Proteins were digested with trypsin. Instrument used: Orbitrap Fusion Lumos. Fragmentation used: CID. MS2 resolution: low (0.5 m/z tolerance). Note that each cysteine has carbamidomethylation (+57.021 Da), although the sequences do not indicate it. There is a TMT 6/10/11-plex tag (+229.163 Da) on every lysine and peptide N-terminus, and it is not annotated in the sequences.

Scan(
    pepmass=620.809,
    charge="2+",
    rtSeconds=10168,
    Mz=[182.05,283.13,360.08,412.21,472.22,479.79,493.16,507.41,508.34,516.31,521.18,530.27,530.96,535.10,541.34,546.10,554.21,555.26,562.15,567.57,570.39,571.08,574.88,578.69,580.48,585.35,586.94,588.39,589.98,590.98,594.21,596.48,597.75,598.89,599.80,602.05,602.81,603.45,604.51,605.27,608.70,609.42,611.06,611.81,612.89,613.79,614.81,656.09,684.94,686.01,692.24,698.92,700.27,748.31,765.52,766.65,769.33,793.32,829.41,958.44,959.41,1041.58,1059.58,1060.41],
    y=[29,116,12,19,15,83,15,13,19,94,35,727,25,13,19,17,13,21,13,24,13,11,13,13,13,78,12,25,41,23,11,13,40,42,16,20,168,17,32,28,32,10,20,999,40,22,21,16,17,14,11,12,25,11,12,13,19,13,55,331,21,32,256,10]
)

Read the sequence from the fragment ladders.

The precursor ion (m/z 620.809, charge 2+) has a neutral mass of 1239.603 Da.

b ions in order from the N-terminus, measured from a proton (1.007):
b? 585.35: +584.34 = an open gap
b? 700.27: +114.92 = D
b? 829.41: +129.14 = E
b? 958.44: +129.03 = E
b? 1059.58: +101.14 = T
From the last b ion to the whole peptide (MH+ - H2O): 163.02 = Y

The steps fix [gap 584.34]DEETY, where a mass stands for residues that they leave open.

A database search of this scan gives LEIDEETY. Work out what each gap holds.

584.34: [TMT6plex]-LEI, 584.374 by calculation
Calculated mass 1239.607 Da; observed 1239.603 Da.

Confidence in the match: 90%
Close rivals: IEIDEETY, probability 5%
Fragment annotation for the first candidate: y1 (182.05), y2 (283.13), b3 (585.35), b4 (700.27), b5 (829.41), b6 (958.44), b7 (1059.58), b7-H2O (1041.58), precursor-H2O^2 (611.81), b6 iso1 (959.41), b7 iso1 (1060.41)